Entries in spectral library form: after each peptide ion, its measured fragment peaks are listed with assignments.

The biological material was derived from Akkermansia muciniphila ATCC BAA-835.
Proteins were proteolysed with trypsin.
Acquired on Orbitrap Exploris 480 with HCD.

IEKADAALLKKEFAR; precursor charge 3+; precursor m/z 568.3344
120.081, 0.16 [Imm-F]
129.102, 0.76
136.076, 0.12
169.134, 0.07
173.075, 0.10
175.119, 0.08 [y1]
197.129, 0.07
201.069, 0.08
209.103, 0.14
215.139, 0.34 [a2]
218.150, 0.17
240.134, 0.12
243.135, 0.15 [b2]
249.159, 0.11
258.109, 0.06 [int. ADA]
266.126, 0.06
277.154, 0.11
281.060, 0.06
325.686, 0.06 [y5^2+]
333.176, 0.06
337.162, 0.06
346.683, 0.09
373.688, 0.06
389.734, 0.10 [y6^2+]
393.224, 0.09 [y3]
407.189, 0.07
420.199, 0.07
438.209, 0.15
446.715, 0.10
475.216, 0.16
481.948, 0.15
486.713, 0.08
487.624, 0.32 [y13^3+]
496.239, 0.21
522.266, 0.20 [y4]
524.634, 0.31
530.639, 0.09 [y14^3+]
538.332, 0.06 [y9^2+]
570.326, 0.07
573.854, 0.15 [y10^2+]
585.277, 0.18
595.312, 0.06
631.367, 0.31 [y11^2+]
650.363, 0.38 [y5]
666.885, 0.82 [y12^2+]
692.362, 0.79
699.323, 0.31
722.422, 0.08 [y13-NH3^2+]
730.933, 1.00 [y13^2+]
746.367, 0.19
778.464, 0.30 [y6]
786.456, 0.15 [y14-H2O^2+]
786.943, 0.06 [y14-NH3^2+]
795.472, 0.39
795.961, 0.29
796.337, 0.09
812.460, 0.09 [b8]
813.361, 0.32
859.454, 0.08
891.544, 0.21 [y7]
892.411, 0.38
1004.611, 0.10
1075.659, 0.06 [y9]
1146.713, 0.07 [y10]
Chance of being right: 0.99